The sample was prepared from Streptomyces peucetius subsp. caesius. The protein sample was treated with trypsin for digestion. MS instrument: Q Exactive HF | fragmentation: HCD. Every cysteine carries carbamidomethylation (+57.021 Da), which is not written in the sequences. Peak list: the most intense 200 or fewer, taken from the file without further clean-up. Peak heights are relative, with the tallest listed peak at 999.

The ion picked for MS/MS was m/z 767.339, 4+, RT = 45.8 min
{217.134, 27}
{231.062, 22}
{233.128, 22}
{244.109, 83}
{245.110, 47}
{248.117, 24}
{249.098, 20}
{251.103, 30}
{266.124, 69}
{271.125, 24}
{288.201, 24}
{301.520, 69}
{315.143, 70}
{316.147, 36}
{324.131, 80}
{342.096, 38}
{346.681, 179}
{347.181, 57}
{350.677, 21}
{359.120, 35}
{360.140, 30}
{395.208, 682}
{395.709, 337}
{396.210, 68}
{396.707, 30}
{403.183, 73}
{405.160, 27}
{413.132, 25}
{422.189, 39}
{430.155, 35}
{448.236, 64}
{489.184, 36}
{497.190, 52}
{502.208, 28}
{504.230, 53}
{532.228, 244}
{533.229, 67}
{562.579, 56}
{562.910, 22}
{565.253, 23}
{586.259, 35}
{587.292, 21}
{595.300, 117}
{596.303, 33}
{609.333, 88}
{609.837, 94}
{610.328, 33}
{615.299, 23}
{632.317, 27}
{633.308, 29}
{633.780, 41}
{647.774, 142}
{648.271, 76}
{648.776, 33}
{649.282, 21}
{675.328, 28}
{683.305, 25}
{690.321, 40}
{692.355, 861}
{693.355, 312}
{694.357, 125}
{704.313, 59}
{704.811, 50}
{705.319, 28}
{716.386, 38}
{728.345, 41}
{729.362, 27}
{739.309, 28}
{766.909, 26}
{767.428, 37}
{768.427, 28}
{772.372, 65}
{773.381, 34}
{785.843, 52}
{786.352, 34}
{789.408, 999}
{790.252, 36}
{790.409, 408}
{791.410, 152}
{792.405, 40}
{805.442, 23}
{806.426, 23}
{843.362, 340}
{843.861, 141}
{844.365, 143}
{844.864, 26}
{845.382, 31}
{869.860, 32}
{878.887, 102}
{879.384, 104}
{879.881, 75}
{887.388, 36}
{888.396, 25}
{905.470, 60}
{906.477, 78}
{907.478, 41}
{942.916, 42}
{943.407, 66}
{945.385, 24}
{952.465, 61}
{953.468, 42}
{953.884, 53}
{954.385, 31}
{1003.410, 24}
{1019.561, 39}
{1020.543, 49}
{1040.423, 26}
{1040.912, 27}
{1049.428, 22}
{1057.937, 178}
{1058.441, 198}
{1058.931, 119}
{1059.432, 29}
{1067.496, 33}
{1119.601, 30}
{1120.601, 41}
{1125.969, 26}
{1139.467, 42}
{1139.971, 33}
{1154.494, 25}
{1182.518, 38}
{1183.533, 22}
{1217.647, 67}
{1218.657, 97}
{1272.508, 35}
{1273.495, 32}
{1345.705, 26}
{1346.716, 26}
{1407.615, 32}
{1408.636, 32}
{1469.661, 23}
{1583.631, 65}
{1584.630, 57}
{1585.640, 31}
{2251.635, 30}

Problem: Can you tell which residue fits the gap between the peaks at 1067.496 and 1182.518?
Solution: The spacing comes out at 115.022. That corresponds to aspartate (D), residue mass 115.027.

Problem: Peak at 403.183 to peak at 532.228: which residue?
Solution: Gap 129.045: glutamate (E), residue mass 129.043.

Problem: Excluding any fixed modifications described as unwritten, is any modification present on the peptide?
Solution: Negative.

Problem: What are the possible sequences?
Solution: AHGHEPVDCGPHIYDAQDDYPPFCLR
Match probability: 99%

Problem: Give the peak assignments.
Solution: DD internal (231.06); b3-18 (248.12); b3 (266.12); y2 (288.20); b6^2+ (315.14); GHE internal (324.13); y5^2+ (346.68); y5^2+ isotope (347.18); QDD internal (359.12); y6^2+ (395.21); y6^2+ isotope (395.71); y6^2+ 2nd isotope (396.21); b4 (403.18); PFC internal (405.16); b8^2+ (422.19); DAQD internal (430.16); y3 (448.24); b9^2+ (502.21); a5 (504.23); b5 (532.23); b5 isotope (533.23); b15^3+ (562.58); b15^3+ isotope (562.91); b16^3+ (586.26); y4 (595.30); y4 isotope (596.30); PPFCL internal (615.30); b12^2+ (647.77); b12^2+ isotope (648.27); b12^2+ 2nd isotope (648.78); b12^2+ 3rd isotope (649.28); y5-17 (675.33); y5 (692.36); y5 isotope (693.36); y5 2nd isotope (694.36); b13^2+ (704.31); b13^2+ isotope (704.81); b13^2+ 2nd isotope (705.32); b7 (728.35); y6-17 (772.37); y6-17 isotope (773.38); b14^2+ (785.84); b14^2+ isotope (786.35); y6 (789.41); y6 isotope (790.41); y6 2nd isotope (791.41); b8 (843.36); b8 isotope (844.37); b16-18^2+ (869.86); b16^2+ (878.89); b16^2+ isotope (879.38); b16^2+ 2nd isotope (879.88); b17^2+ (942.92); y7 (952.47); y7 isotope (953.47); b9 (1003.41); b19-17^2+ (1049.43); b19^2+ (1057.94); b19^2+ isotope (1058.44); y8 (1067.50); b20^2+ (1139.47); b20^2+ isotope (1139.97); y9 (1182.52); b13 (1407.62)